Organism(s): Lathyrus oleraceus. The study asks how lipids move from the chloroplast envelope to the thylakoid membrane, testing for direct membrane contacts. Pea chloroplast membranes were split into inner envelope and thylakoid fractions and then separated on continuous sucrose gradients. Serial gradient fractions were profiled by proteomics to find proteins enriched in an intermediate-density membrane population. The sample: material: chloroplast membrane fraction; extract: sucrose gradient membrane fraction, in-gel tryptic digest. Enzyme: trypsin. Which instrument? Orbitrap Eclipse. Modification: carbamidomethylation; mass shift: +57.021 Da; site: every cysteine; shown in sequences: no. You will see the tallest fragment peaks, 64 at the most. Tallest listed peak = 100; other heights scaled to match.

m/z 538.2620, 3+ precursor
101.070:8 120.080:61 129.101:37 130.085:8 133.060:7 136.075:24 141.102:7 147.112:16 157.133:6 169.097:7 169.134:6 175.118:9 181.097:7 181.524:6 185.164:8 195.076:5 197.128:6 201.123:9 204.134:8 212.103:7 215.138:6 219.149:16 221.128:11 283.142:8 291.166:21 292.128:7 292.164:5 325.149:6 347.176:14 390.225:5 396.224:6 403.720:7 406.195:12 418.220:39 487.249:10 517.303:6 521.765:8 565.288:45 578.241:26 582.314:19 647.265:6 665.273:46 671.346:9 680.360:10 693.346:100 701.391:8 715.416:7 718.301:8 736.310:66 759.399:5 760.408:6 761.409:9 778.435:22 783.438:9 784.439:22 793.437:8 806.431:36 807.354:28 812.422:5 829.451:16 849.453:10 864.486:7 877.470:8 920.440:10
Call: RNFFQLAASGDDSGK
Reliability: 99%
PTMs: none | Molecular formula: C69H105N21O24 | Theoretical neutral mass: 1611.7641 Da | Precursor error: +0.0 ppm | Share of listed intensity explained: 64% | Cleavages seen: 11 of 14 | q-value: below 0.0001 | Protein match: Cohesin loading factor Ssl3 (KIW84_075504, A0A9D4VWW2) | Location: 206-220 | Taxon: Pisum sativum | Precursor neutral mass: 1611.764 Da | Order taken from the database: R1-F3, G10-D11
Fragment annotation:
101.070 → imm Q
120.080 → imm F
129.101 → y1-H2O
130.085 → y1-NH3
147.112 → y1
204.134 → y2
291.166 → y3
347.176 → b5++
390.225 → a3
403.720 → b6++
406.195 → y4
418.220 → b3
565.288 → b4
578.241 → y6
647.265 → y7-H2O
665.273 → y7
693.346 → b5
718.301 → y8-H2O
736.310 → y8
778.435 → a6
806.431 → b6
807.354 → y9
877.470 → b7
920.440 → y10